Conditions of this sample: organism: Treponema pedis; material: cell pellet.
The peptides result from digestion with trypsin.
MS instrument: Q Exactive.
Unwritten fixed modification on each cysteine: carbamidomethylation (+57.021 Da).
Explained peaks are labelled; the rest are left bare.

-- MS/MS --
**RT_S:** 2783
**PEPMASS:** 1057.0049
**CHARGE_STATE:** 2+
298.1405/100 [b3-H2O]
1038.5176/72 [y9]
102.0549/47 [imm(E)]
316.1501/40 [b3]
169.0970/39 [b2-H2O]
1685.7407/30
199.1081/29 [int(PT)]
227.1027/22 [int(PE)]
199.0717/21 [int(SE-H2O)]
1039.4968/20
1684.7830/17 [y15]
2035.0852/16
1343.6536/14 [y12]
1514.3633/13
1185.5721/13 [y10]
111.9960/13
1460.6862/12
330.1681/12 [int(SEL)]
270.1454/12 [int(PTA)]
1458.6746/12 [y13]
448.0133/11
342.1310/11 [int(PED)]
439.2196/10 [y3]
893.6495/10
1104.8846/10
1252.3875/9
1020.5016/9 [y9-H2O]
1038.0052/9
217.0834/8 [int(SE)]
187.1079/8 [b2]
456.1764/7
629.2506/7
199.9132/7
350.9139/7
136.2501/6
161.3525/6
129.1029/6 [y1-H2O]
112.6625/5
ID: VSELPEDGTFPTATTQYEK (strong, 90%)
Mods: none
Formula: C93H141N21O35
Precursor error: +2.5 ppm
Intensity explained: 72%
Bonds covered: 8 of 18
Source protein: Pyruvate ferredoxin/flavodoxin oxidoreductase (TPE_0803, S6A867)
Location: 656-674
Order not shown by the fragments: V1-S2, P5-E6, G8-T9, P11-Q16, Y17-K19